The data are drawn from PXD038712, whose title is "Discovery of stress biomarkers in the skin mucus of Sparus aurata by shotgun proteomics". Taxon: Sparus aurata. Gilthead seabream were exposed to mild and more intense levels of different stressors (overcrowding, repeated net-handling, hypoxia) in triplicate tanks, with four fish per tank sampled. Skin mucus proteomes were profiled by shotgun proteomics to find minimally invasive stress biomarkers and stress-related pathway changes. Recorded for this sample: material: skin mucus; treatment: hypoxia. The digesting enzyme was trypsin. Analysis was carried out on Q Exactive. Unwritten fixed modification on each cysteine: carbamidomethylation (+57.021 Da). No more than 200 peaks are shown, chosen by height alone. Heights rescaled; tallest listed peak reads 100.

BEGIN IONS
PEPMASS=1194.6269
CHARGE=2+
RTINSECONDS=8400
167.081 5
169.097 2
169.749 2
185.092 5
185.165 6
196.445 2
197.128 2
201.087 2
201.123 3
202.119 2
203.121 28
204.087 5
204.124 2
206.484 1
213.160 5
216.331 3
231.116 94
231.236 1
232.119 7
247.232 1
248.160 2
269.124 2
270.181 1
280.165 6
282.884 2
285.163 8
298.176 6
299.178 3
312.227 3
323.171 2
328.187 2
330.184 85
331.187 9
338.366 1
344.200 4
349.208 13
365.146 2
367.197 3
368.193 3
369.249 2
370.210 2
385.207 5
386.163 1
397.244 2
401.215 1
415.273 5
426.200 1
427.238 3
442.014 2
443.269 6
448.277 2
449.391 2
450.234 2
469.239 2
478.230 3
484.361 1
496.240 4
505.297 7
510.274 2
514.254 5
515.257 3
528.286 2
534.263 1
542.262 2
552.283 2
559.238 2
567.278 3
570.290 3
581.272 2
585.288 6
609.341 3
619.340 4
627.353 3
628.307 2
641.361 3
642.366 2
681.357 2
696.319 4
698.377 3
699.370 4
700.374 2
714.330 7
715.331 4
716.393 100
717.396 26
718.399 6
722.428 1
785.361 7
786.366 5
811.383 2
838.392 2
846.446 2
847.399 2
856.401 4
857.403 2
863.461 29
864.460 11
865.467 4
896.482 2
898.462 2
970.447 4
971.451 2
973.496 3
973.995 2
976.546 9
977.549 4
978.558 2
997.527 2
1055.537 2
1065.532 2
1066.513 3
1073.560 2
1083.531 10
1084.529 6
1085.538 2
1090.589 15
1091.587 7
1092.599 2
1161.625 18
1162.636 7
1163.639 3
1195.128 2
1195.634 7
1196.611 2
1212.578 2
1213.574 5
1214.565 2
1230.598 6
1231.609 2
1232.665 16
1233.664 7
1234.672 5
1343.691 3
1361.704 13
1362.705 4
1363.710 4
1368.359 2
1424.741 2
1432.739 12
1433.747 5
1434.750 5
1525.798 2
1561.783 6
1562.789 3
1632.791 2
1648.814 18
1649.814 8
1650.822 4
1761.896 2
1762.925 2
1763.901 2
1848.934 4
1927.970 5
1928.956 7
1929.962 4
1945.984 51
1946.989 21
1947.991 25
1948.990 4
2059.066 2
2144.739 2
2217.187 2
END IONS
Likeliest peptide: VMVIPSLSEAEAANLFPNGVTTK
Est. probability: 99%
Runners-up: none
Modifications: none
Calculated monoisotopic mass: 2387.2406 Da
Intensity explained: 81%
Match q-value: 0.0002
Species: Sparus aurata
Precursor neutral mass: 2387.239 Da
Fragment annotation:
- 716.393: y7
- 231.116: b2
- 330.184: b3
- 1945.984: y19
- 863.461: y8
- 203.121: a2
- 717.396: y7 M+1
- 1947.991: y19 M+2
- 1946.989: y19 M+1
- 1161.625: y11
- 1648.814: y16
- 1232.665: y12
- 1090.589: y10
- 1361.704: y13
- 349.208: y3
- 1432.739: y14
- 864.460: y8 M+1
- 976.546: y9
- 331.187: b3 M+1
- 1649.814: y16 M+1
- 1162.636: y11 M+1
- 1233.664: y12 M+1
- 1928.956: y19-NH3
- 232.119: b2 M+1
- 505.297: y5
- 1091.587: y10 M+1
- 298.176: int IPS
- 280.165: int IPS-H2O
- 585.288: int PSLSEA
- 1561.783: y15
- 443.269: b4
- 185.165: int VI-CO
- 718.399: y7 M+2
- 1433.747: y14 M+1
- 415.273: a4
- 1234.672: y12 M+2
- 1927.970: y19-H2O
- 185.092: int PS
- 167.081: int PS-H2O
- 385.207: int PSLS
- 213.160: int VI
- 1434.750: y14 M+2
- 514.254: int PSLSE
- 1362.705: y13 M+1
- 619.340: y6
- 344.200: int MVI
- 1929.962: y19-NH3 M+1
- 1363.710: y13 M+2
- 865.467: y8 M+2
- 1848.934: y18
- 699.370: y7-NH3
- 1650.822: y16 M+2
- 1948.990: y19 M+3
- 977.549: y9 M+1
- 698.377: y7-H2O
- 627.353: b6
- 570.290: int PNGVTT
- 201.123: int SL
- 973.496: y19++
- 515.257: int PSLSE M+1
- 368.193: int PNGV
- 609.341: b6-H2O
- 299.178: int IPS M+1
- 1163.639: y11 M+2
- 1343.691: y13-H2O
- 1562.789: y15 M+1
- 1073.560: y10-NH3
- 248.160: y2
- 973.995: y19++ M+1
- 397.244: int VIPS
- 2059.066: y20
- 269.124: int PNG
- 1525.798: b15
- 370.210: int AANL
- 1092.599: y10 M+2
- 1761.896: y17
- 204.124: a2 M+1
- 700.374: y7-NH3 M+1
- 681.357: y13++
- 448.277: y4
- 978.558: y9 M+2
- 469.239: int PNGVT
- 201.087: int EA
- 722.428: b7-H2O
- 386.163: int EAAN